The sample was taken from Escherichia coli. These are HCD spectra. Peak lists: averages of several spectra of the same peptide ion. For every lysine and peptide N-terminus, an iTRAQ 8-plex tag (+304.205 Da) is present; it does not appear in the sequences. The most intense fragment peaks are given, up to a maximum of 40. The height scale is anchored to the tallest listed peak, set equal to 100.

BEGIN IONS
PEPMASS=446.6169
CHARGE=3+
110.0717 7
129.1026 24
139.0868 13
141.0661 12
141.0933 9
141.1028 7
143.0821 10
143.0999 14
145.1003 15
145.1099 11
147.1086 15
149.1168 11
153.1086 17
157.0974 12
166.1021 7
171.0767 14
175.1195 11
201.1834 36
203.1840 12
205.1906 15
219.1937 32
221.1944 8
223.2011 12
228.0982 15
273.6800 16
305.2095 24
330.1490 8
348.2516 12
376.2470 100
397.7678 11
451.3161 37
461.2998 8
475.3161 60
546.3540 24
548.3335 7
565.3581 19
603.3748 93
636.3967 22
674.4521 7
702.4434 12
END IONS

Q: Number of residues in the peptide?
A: 8 residues in total.

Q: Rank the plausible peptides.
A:
* AVAGVANK (prob. 99%)

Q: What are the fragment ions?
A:
y1 +K: 451.32
y2 +N: 565.36
y3 +A: 636.40
b1 +A: 376.25
b2 +V: 475.32
b3 +A: 546.35
b4 +G: 603.37
b5 +V: 702.44
y2-NH3: 548.33
a1: 348.25
a5: 674.45
internal GV-CO: 129.10
internal GV: 157.10
intact tag: 305.21